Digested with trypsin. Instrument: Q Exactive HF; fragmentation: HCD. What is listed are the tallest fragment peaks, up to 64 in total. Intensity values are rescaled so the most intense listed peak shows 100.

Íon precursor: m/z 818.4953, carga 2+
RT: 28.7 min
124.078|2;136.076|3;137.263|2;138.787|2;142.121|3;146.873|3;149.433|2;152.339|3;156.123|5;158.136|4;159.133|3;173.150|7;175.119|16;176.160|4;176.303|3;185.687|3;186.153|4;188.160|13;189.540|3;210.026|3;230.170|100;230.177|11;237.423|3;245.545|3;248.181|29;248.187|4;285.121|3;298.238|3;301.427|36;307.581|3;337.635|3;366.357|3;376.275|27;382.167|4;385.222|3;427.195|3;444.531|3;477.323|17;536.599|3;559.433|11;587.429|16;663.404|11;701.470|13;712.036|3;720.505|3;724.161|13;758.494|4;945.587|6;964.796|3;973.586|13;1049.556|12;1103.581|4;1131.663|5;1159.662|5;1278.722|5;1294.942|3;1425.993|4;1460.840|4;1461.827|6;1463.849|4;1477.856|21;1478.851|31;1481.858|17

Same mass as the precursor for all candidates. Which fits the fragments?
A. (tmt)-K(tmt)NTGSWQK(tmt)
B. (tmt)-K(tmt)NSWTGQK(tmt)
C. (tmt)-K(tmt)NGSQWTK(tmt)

C, i.e. (tmt)-K(tmt)NGSQWTK(tmt).

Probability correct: 0.99
Peaks accounted for:
y1	376.275
y2	477.323
y3	663.404
y7	1049.556
b1	587.429
b2	701.470
b3	758.494
b5	973.586
b6	1159.662
a1	559.433
a5	945.587
a6	1131.663
intact tag	230.170